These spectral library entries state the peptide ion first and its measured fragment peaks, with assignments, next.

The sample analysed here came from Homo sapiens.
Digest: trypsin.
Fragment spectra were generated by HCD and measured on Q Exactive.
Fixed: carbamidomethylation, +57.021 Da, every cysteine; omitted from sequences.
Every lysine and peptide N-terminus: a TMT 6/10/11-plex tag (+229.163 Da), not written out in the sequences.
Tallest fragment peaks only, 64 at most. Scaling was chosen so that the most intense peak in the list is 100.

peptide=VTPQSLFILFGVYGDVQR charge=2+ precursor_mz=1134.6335
120.081	3	imm(F)
136.076	3	imm(Y)
138.055	4	?
175.119	30	y1
176.159	3	?
226.119	13	internal-PQ
228.136	5	internal-VQ
230.170	93	whole tag
259.925	3	?
266.667	3	?
286.151	7	y2-NH3
294.850	3	?
295.141	5	internal-PQS-H2O
301.244	61	a1
303.178	3	y2
313.151	12	internal-PQS
328.256	3	?
329.239	100	b1
336.118	4	internal-YGD
386.260	21	?
386.297	7	?
402.247	56	y3
402.291	8	a2
412.276	3	b2-H2O
430.287	81	b2
500.248	3	y4-NH3
501.795	13	?
558.333	3	?
573.304	4	internal-PQSLF
574.297	5	y5
627.404	15	a4
655.399	13	b4
724.420	7	b5-H2O
737.359	6	y6
742.428	22	b5
827.520	4	a6
855.516	24	b6
893.450	15	y8
955.703	4	?
958.545	7	?
986.558	5	?
997.925	4	?
1002.590	30	b7
1040.517	27	y9
1113.126	5	?
1115.661	14	b8
1126.121	4	precursor-NH3++
1153.601	23	y10
1229.754	4	?
1266.677	7	y11
1413.752	21	y12
1527.843	6	?
1597.999	5	?
1613.868	17	y14
1838.982	48	y16
1896.007	5	?
1897.000	13	?
1940.013	6	y17
1941.021	20	?
2040.086	5	?
2111.137	20	?
2114.135	21	?
2155.876	5	?
2323.174	6	?
P(correct): 0.99

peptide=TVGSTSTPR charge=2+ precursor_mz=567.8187
120.081	6	?
125.150	4	?
132.437	4	?
132.723	4	?
133.987	4	?
136.076	11	?
136.703	5	?
140.082	6	?
158.092	12	y1-NH3
170.092	6	?
171.076	8	?
172.154	5	?
175.119	47	y1
176.160	7	?
186.153	7	?
195.076	5	?
203.221	4	?
209.139	5	?
230.170	100	whole tag
248.180	32	?
255.145	46	y2-NH3
272.171	14	y2
303.222	9	a1
331.218	10	b1
347.459	6	?
358.863	6	?
367.229	10	?
367.711	9	?
376.276	27	?
403.247	10	?
433.748	8	?
475.342	7	?
487.308	25	b3
501.322	31	?
503.327	30	?
545.805	27	?
561.353	9	?
644.392	10	?
657.376	8	b5-H2O
675.388	9	b5
705.351	15	y7
734.427	11	a6
744.413	8	b6-H2O
762.418	23	b6
804.424	13	y8
863.463	10	b7
905.467	13	?
936.486	11	?
976.496	9	?
978.504	15	?
980.514	48	?
1003.433	7	?
1083.209	8	?
P(correct): 0.99

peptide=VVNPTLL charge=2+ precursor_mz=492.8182
132.102	1	y1
153.102	2	?
164.071	2	?
171.113	8	?
181.097	12	?
214.119	1	internal-VN
230.170	13	whole tag
245.186	5	y2
250.119	3	?
251.102	1	?
261.087	2	?
278.114	2	?
295.140	1	?
297.694	6	?
301.244	11	a1
329.239	31	b1
339.213	13	?
347.726	8	?
348.216	2	?
353.210	15	?
361.724	3	?
376.276	1	?
395.755	1	?
400.312	4	a2
404.267	2	?
427.305	1	?
428.307	37	b2
445.334	5	?
490.321	1	?
497.329	11	?
514.356	8	a3
541.347	3	?
542.350	100	b3
639.403	4	b4
696.425	4	?
712.456	4	a5
722.441	19	b5-H2O
740.451	8	b5
P(correct): 0.99